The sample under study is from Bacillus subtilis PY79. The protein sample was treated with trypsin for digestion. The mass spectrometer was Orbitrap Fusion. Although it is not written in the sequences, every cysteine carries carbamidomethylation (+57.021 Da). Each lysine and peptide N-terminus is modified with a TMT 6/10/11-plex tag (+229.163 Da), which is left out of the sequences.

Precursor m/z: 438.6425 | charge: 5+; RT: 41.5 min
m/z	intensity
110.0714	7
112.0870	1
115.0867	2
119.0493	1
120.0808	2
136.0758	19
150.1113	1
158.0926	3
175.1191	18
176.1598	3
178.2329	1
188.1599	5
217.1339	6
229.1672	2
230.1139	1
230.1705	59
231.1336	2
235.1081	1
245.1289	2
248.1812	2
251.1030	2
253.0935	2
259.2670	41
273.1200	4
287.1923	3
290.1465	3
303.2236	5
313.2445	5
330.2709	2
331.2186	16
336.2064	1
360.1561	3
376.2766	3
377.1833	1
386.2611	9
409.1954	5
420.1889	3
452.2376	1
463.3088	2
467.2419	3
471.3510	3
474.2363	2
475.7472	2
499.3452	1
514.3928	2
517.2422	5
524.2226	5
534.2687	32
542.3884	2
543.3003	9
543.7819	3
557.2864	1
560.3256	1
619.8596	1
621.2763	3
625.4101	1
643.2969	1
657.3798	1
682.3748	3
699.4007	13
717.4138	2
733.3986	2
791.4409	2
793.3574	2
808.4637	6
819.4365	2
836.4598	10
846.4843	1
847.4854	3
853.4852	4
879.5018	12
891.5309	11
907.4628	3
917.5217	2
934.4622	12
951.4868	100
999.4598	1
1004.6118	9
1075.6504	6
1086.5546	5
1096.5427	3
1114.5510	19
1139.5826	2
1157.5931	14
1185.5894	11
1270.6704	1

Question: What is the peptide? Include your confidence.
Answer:
1) TPN[+0.9840]RHDYALKPFDR (95%)

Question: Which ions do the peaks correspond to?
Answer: 175.12 (y1), 290.15 (y2), 534.27 (y4), 891.53 (y5), 1004.61 (y6), 1075.65 (y7), 619.86 (y8(2+)), 331.22 (b1), 543.30 (b3), 699.40 (b4), 836.46 (b5), 951.49 (b6), 1114.55 (b7), 1185.59 (b8), 158.09 (y1-NH3), 273.12 (y2-NH3), 420.19 (y3-NH3), 517.24 (y4-NH3), 682.37 (b4-NH3), 819.44 (b5-NH3), 934.46 (b6-NH3), 467.24 (b6-H2O(2+)), 1096.54 (b7-H2O), 303.22 (a1), 808.46 (a5), 1086.55 (a7), 1157.59 (a8), 217.13 (int. PF-CO), 235.11 (int. YA), 245.13 (int. PF), 253.09 (int. HD), 360.16 (int. PFD), 409.20 (int. N[+0.9840]RH), 471.35 (int. LK), 524.22 (int. N[+0.9840]RHD), 542.39 (int. ALK), 621.28 (int. PN[+0.9840]RHD), 717.41 (int. KPFD), 110.07 (imm(H)), 112.09 (imm(R-NH3)), 120.08 (imm(F)), 136.08 (imm(Y)), 230.17 (tag ion)

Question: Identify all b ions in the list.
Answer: b1, b3, b4, b5, b6, b7 and b8.